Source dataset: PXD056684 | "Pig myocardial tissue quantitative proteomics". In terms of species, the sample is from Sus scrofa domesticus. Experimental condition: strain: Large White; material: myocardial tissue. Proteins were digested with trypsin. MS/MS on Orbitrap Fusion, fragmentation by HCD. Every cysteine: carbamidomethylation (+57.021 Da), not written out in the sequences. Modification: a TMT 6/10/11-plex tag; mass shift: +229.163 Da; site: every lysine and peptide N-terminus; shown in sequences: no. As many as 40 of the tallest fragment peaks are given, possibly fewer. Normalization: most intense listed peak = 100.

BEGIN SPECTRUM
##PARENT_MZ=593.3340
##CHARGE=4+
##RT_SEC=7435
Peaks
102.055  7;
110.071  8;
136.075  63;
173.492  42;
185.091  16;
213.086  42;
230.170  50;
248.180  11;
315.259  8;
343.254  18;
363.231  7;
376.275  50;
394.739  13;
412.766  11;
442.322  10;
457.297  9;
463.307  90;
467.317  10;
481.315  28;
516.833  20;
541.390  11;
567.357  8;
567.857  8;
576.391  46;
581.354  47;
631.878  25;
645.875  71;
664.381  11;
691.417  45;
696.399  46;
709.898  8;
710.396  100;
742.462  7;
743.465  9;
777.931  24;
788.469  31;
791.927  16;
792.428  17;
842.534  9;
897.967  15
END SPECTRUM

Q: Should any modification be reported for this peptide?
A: Nope.

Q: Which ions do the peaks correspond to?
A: immonium E (102.06); immonium Y (136.08); internal PD-28 (185.09); internal PD (213.09); intact tag (230.17); a1 (315.26); b1 (343.25); y1 (376.28); y5^2+ (394.74); b2 (457.30); y2 (463.31); b4^2+ (481.32); b5^2+ (516.83); y3 (576.39); b6^2+ (581.35); b7^2+ (645.88); y4 (691.42); b8^2+ (710.40); y5 (788.47); b9^2+ (791.93); b9^2+ isotope (792.43); b11^2+ (897.97)

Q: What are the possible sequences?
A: LNFKAEEEYPDLSK - high, 99%

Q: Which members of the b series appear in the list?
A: b1, b2, b4, b5, b6, b7, b8, b9 and b11.

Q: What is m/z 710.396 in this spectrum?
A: The peak at m/z 710.396 is b8^2+: the first 8 residues (LNFKAEEE), charge 2+.